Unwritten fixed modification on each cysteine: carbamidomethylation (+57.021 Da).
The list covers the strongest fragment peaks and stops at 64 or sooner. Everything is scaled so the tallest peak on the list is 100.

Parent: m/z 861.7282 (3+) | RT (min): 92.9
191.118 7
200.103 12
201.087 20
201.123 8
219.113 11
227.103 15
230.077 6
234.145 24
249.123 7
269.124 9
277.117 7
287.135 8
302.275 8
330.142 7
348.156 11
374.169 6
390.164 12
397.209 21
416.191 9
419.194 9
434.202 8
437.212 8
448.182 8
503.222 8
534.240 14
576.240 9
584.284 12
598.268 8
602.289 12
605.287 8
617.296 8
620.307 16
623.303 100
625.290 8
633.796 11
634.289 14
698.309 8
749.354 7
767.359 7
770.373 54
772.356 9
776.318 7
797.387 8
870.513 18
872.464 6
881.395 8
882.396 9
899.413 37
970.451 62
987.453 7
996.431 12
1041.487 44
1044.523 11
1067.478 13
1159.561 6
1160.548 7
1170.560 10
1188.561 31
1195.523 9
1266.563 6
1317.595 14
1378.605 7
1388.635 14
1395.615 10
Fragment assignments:
191.12  FA-CO internal
200.10  b(3)
201.09  AE internal
219.11  FA internal
227.10  PE internal
230.08  DN internal
234.15  y(2)
249.12  EF-CO internal
269.12  b(4)-H2O
277.12  EF internal
287.14  b(4)
330.14  AEF-H2O internal
348.16  AEF internal
374.17  EFP internal
390.16  PEY internal
397.21  y(3)
416.19  b(5)-H2O
419.19  AEFA internal
434.20  b(5)
448.18  FDNA internal
503.22  b(6)-H2O
602.29  b(7)-H2O
605.29  y(5)-H2O
620.31  b(7)
623.30  y(5)
749.35  b(8)-H2O
767.36  b(8)
770.37  y(6)
881.40  y(7)-H2O
882.40  b(9)
899.41  y(7)
970.45  y(8)
996.43  b(10)
1041.49  y(9)
1067.48  b(11)
1170.56  y(10)-H2O
1188.56  y(10)
1195.52  b(12)
1266.56  b(13)
1317.60  y(11)
1378.61  b(14)-NH3
1388.64  y(12)
1395.62  b(14)
Possible sequences: {"AAGSFSVFDNAQAEFAAEFPEYSK": "99%"}
Chemical formula: C118H163N27O39; Calculated monoisotopic mass: 2582.1601 Da; Precursor mass error: +1.0 ppm; Matched intensity: 79%; Cleavages seen: 18 of 23; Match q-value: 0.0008; Protein: CAB/ELIP/HLIP superfamily of protein (Esi_0256_0036, D7FTS3); Residues: 46-69; Species: Ectocarpus siliculosus

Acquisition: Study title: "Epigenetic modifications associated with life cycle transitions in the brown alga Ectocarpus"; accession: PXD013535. The sample was sourced from Ectocarpus siliculosus. Sample conditions: strain: Ec32; material: histones from isolated nuclei; extract: acid-extracted histones, SDS-PAGE gel band, protease digest. The proteins were cleaved with trypsin. Acquisition details: instrument Q Exactive HF-X, fragmentation HCD.